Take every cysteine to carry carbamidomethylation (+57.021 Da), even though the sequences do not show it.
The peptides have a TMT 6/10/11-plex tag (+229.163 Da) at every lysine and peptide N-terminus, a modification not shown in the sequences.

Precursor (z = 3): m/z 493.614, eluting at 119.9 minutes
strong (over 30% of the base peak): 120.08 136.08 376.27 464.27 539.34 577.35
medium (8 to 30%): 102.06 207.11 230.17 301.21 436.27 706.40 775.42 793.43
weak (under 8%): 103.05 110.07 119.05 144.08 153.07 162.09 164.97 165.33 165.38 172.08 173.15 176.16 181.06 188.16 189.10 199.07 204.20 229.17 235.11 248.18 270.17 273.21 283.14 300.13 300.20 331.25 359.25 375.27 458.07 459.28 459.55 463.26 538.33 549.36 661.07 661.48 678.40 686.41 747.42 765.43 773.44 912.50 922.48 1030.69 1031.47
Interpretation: AYLESFYK
Confidence in the match: very strong
Molecular formula: C66[13C]8H109N11[15N]2O18; Monoisotopic mass: 1477.8223 Da; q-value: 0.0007; From protein: V-type proton ATPase subunit d 1 (Atp6v0d1, P51863); Position in protein: 188-195; Species: Mus musculus; Measured neutral mass: 1477.820 Da; Residues whose order the peaks leave open: none
Peak labels: 120.08 is immonium F | 539.34 is y2 | 376.27 is y1 | 464.27 is b2 | 136.08 is immonium Y | 577.35 is b3 | 706.40 is b4 | 301.21 is b1 | 230.17 is tag ion | 207.11 is SF-CO internal | 102.06 is immonium E | 775.42 is b5-H2O | 793.43 is b5 | 436.27 is a2 | 549.36 is a3 | 678.40 is a4 | 686.41 is y3 | 273.21 is a1 | 773.44 is y4 | 765.43 is a5 | 235.11 is SF internal | 359.25 is y1-NH3 | 270.17 is y2^2 | 922.48 is b6-H2O

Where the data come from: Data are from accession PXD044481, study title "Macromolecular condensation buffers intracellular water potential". Organism: Mus musculus. For digestion, trypsin was used. The instrument was Q Exactive, and the fragmentation method was HCD.